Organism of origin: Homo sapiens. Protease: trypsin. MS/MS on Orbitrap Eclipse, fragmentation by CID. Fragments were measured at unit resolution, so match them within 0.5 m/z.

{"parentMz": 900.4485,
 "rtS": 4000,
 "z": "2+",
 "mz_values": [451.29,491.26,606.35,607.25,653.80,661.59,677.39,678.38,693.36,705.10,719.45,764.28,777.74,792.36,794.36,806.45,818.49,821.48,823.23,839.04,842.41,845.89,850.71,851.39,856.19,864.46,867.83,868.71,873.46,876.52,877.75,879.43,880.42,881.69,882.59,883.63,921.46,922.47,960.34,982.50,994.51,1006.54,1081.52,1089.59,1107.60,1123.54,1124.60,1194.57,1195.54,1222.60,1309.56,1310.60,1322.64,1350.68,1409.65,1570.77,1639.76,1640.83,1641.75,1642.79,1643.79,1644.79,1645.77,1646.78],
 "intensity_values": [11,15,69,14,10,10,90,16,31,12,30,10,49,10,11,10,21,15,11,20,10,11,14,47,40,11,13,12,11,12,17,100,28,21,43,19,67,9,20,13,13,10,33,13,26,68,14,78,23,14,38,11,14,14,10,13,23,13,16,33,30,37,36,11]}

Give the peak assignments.
y5 677.39
y6 +D 792.36
y7 +S 879.43
y8 +D 994.51
y9 +S 1081.52
y10 +I 1194.57
y11 +D 1309.56
b1 +(tmtpro)-W 491.26
b2 +D 606.35
b3 +I 719.45
b4 +S 806.45
b5 +D 921.46
b7 +SD 1123.54
b8 +V 1222.60
b9 +Q 1350.68
a9 1322.64
b2 13C 607.25
y5 13C 678.38
y7 13C 880.42
b5 13C 922.47
b7 13C 1124.60
y10 13C 1195.54
y11 13C 1310.60

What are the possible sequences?
(tmtpro)-WDISDSDVQQFR
Assignment confidence: very high, 99%

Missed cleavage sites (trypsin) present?
None were missed.

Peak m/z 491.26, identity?
The peak at m/z 491.26 comes from b1, that is, the first residue (W), charge 1+.

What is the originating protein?
Collagen alpha-1(XIV) chain (COL14A1, Q05707), residues 755 to 766.

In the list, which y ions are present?
y5, y6, y7, y8, y9, y10 and y11.